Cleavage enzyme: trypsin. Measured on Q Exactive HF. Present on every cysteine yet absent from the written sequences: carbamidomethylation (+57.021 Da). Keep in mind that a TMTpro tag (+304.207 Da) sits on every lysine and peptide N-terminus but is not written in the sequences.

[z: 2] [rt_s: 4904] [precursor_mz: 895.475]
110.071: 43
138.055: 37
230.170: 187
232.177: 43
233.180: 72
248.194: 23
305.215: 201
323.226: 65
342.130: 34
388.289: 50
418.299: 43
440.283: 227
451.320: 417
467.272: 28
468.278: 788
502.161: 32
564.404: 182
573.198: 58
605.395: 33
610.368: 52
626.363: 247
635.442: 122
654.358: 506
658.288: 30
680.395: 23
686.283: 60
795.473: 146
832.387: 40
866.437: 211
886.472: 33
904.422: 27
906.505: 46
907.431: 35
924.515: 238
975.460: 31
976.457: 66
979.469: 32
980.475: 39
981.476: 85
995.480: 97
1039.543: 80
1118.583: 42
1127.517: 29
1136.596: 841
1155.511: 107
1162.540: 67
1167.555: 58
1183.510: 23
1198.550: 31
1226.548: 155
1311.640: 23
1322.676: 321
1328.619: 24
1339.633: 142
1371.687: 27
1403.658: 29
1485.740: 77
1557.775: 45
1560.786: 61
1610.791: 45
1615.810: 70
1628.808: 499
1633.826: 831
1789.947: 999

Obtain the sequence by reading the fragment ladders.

A neutral mass of 1788.935 Da follows from the precursor at m/z 895.475 with charge 2+.

Here is the y series, read from the C-terminus and starting from water plus a proton (19.018):
y1 451.320: +432.302 = K(+304.21)
y2 564.404: +113.084 = L/I
y3 635.442: +71.038 = A
y4 795.473: +160.031 = C(+57.02)
y5 924.515: +129.042 = E
y6 1039.543: +115.028 = D
y7 1136.596: +97.053 = P
y8 1322.676: +186.080 = W
Remainder from the last y ion to MH+: 467.27 = Y with the terminal +304.21

b ladder from the N-terminus, baseline proton = 1.007:
b1 468.278: +467.271 = Y with the terminal +304.21
b2 654.358: +186.080 = W
b4 866.437: +212.079 = a gap that fits D + P (order open)
b5 995.480: +129.043 = E
b6 1155.511: +160.031 = C(+57.02)
b7 1226.548: +71.037 = A
b8 1339.633: +113.085 = L/I
The whole peptide (MH+ - H2O) lies 432.30 above the last b ion, matching K(+304.21)

YWPDECALK, calculated mass 1788.937 Da, is the peptide that was matched. The ladders do not distinguish L from I.

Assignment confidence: 99%
Peak identities: 305.22 (intact tag) | 342.13 (int. PDE) | 440.28 (a1) | 451.32 (y1) | 468.28 (b1) | 502.16 (int. PDEC) | 564.40 (y2) | 573.20 (int. PDECA) | 626.36 (a2) | 635.44 (y3) | 654.36 (b2) | 686.28 (int. PDECAL) | 795.47 (y4) | 866.44 (b4) | 886.47 (precursor-H2O^2) | 906.51 (y5-H2O) | 924.52 (y5) | 995.48 (b5) | 1039.54 (y6) | 1118.58 (y7-H2O) | 1127.52 (a6) | 1136.60 (y7) | 1155.51 (b6) | 1198.55 (a7) | 1226.55 (b7) | 1311.64 (a8) | 1322.68 (y8) | 1339.63 (b8) | 1789.95 (precursor)